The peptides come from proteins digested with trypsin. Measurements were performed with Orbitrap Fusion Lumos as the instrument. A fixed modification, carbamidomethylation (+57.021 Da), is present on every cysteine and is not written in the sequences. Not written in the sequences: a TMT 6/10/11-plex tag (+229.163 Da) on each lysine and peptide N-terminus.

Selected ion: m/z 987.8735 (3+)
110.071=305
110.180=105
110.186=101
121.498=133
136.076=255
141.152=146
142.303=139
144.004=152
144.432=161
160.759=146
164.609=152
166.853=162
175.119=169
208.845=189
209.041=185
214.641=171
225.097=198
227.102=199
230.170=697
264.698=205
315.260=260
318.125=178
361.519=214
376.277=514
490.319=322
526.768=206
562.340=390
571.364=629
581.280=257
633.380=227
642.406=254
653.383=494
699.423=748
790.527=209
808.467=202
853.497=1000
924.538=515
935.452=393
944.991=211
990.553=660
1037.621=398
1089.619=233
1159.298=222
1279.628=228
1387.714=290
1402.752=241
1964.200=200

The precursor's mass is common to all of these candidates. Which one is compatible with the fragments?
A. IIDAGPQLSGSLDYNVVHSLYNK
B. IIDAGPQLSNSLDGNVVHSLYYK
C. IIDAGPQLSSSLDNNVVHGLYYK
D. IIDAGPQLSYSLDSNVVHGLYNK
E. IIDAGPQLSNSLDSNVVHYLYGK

A.

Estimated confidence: 0.99
Assignments: 376.277 (y1), 490.319 (y2), 653.383 (y3), 853.497 (y5), 990.553 (y6), 1089.619 (y7), 571.364 (b3), 642.406 (b4), 699.423 (b5), 924.538 (b7), 1037.621 (b8), 315.260 (a1), 225.097 (int HS), 110.071 (immonium H), 136.076 (immonium Y), 230.170 (cleaved tag)